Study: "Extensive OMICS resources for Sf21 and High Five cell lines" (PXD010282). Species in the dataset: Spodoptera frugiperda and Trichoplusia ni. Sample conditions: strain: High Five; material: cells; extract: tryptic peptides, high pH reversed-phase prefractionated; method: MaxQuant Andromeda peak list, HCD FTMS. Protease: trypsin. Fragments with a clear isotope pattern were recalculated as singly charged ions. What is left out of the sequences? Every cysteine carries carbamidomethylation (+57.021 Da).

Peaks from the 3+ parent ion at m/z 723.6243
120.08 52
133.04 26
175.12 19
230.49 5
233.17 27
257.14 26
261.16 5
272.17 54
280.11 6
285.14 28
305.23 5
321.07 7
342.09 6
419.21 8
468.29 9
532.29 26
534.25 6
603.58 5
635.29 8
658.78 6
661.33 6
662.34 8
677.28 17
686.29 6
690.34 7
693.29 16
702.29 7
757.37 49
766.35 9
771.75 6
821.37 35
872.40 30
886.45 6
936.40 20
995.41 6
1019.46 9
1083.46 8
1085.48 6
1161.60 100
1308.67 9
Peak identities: {"y1 +R": 175.12, "y2 +P": 272.17, "y3 +M(ox)": 419.21, "y4 +L": 532.29, "y5 +E": 661.33, "y6 +C": 821.37, "y7 +D": 936.40, "y8 +F": 1083.46, "b2 +FL": 261.16, "b5 +TGD": 534.25, "b7 +TM": 766.35, "y4-CH4SO": 468.29, "y7-CH4SO": 872.40, "y8-CH4SO": 1019.46, "a2": 233.17, "parent-CH4SO^3": 702.29, "int(CC)": 321.07, "imm. F": 120.08, "imm. C(cam)": 133.04}
Best hit: FLTGDTMCCFDCELM(ox)PR (high, 99%)
Modified residues: oxidation on M15
Molecular formula: C89H137N23O30S5
Calculated mass: 2167.8505 Da
Precursor neutral mass: 2167.851 Da
Residues whose order the peaks leave open: F1-L2, T3-D5, T6-M7